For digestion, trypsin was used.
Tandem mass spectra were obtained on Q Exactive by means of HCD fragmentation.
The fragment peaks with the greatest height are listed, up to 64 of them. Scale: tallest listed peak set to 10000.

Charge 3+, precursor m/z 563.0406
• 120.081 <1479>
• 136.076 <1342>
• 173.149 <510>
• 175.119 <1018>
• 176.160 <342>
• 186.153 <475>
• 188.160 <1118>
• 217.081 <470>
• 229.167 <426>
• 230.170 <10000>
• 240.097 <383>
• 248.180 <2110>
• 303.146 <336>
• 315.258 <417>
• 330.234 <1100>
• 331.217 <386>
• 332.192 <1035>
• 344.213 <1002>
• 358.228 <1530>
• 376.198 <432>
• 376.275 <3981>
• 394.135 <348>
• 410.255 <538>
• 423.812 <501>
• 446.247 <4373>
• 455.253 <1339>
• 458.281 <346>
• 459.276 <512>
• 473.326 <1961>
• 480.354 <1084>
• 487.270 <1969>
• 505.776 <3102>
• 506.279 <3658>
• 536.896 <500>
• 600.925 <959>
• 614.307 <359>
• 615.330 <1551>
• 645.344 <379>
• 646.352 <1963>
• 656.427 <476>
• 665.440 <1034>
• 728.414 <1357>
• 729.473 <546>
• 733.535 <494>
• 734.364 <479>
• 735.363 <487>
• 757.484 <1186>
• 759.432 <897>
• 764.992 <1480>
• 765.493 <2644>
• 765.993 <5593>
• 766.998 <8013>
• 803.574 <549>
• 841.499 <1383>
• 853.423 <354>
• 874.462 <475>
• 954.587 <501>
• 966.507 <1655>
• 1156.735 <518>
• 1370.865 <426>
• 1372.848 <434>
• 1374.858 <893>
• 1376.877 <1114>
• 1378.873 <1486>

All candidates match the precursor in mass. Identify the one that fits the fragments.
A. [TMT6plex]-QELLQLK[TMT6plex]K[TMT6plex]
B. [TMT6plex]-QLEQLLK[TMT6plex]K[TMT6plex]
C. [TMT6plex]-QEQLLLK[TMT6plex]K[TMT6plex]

Answer: C ([TMT6plex]-QEQLLLK[TMT6plex]K[TMT6plex]).

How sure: 99%
Ions assigned:
376.275,y1
733.535,y2
423.812,y3(2+)
480.354,y4(2+)
536.896,y5(2+)
600.925,y6(2+)
665.440,y7(2+)
358.228,b1
487.270,b2
615.330,b3
728.414,b4
841.499,b5
954.587,b6
656.427,b7(2+)
330.234,a1
459.276,a2
230.170,cleaved tag